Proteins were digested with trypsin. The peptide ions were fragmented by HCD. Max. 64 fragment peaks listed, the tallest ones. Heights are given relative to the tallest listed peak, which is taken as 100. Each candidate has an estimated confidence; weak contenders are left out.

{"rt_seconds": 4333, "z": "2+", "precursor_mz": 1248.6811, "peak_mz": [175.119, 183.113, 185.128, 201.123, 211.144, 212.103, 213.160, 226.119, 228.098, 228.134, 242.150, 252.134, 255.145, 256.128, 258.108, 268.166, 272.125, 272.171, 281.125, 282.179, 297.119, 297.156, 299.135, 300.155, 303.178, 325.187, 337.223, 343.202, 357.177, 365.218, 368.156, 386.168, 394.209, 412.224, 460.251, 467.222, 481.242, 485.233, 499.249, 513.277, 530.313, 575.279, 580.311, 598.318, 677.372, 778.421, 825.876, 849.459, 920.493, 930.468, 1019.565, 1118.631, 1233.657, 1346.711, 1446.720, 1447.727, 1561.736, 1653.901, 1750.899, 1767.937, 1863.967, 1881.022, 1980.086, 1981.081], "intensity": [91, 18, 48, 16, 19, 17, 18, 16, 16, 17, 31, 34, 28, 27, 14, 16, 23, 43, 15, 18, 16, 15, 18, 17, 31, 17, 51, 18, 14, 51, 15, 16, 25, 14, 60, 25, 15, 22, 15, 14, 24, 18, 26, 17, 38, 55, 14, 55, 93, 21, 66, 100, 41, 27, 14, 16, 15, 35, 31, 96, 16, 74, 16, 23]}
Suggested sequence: LAGTSSVINN(-17.03)LPLDVVAATFNLQR 0.65
Precursor neutral mass: 2495.348 Da
Fragment matches:
175.119 y1
185.128 b2
211.144 internal-LP
213.160 internal-VI
228.134 internal-IN
242.150 b3
303.178 y2
325.187 b4-H2O
499.249 b6-H2O
513.277 y4-NH3
598.318 b7-H2O
677.372 y5
778.421 y6
849.459 y7
920.493 y8
1019.565 y9
1118.631 y10
1233.657 y11
1653.901 y15
1750.899 y16-NH3
1767.937 y16
1881.022 y17
1980.086 y18
1981.081 y18 isotope